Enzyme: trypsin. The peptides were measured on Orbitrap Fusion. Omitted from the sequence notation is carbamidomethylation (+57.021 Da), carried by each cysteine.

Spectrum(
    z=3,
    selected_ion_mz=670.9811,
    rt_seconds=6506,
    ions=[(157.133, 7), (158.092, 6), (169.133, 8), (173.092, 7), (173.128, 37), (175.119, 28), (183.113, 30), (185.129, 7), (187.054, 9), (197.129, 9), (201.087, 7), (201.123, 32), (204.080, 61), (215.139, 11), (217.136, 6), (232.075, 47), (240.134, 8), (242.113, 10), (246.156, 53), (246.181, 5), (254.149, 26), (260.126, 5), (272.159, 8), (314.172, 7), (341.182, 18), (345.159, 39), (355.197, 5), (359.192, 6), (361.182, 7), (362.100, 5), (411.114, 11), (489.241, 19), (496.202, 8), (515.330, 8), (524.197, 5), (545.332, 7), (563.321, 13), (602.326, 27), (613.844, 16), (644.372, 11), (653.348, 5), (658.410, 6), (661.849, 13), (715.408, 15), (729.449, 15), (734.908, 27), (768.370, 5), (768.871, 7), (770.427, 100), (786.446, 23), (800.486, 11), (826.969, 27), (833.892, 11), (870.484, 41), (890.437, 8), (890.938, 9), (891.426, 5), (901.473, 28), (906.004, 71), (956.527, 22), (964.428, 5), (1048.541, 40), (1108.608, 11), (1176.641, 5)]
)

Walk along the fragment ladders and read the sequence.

Charge 3+ and m/z 670.9811 put the neutral mass of the precursor at 2009.921 Da.

y ladder, read from the C-terminal end, beginning with water plus a proton (19.018):
y1 175.119: +156.101 = R
y2 246.156: +71.037 = A
y3 361.182: +115.026 = D
y4 489.241: +128.059 = Q
y5 602.326: +113.085 = L/I
y6 715.408: +113.082 = L/I
y7 786.446: +71.038 = A
y8 901.473: +115.027 = D
y9 1048.541: +147.068 = F
y10 1176.641: +128.100 = K
Beyond the last y ion, up to the whole peptide (MH+): 834.29 = a gap, not read here

b ions, from the N-terminus, starting at a proton (1.007):
b2 232.075: +231.068 = possibly A + C(+57.02)
b3 345.159: +113.084 = L/I

Given the precursor mass, the b ion at 345.159 and the y ion at 1176.641 break bonds that are 490.14 apart: a gap, not read here

Putting the steps together: <gap 231.068>L<gap 490.14>KFDALLQDAR. This is not a full sequence. L = Leu or Ile.

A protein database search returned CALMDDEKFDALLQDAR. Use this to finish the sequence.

The gap of 231.068 is C(+57.02)A, calculated 231.068.
The gap of 490.14 is MDDE, calculated 490.137.
Its calculated mass is 2009.919 Da, and the precursor gives 2009.921.

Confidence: 0.99
Interpreted peaks: 204.08 [a2] | 246.16 [y2] | 232.08 [b2] | 1048.54 [y9] | 345.16 [b3] | 175.12 [y1] | 901.47 [y8] | 602.33 [y5] | 786.45 [y7] | 489.24 [y4] | 715.41 [y6] | 833.89 [y14++] | 890.94 [y15++ iso1] | 890.44 [y15++] | 768.87 [y13++ iso1] | 361.18 [y3] | 158.09 [y1-NH3] | 362.10 [int. MDD] | 768.37 [y13++] | 653.35 [y11++] | 1176.64 [y10]
Probable co-eluting peptide: VTASIAELTPLRDEIAGVR [z=3] - 201.12 [b2] | 272.16 [b3] | 359.19 [b4] | 515.33 [y5] | 644.37 [y6]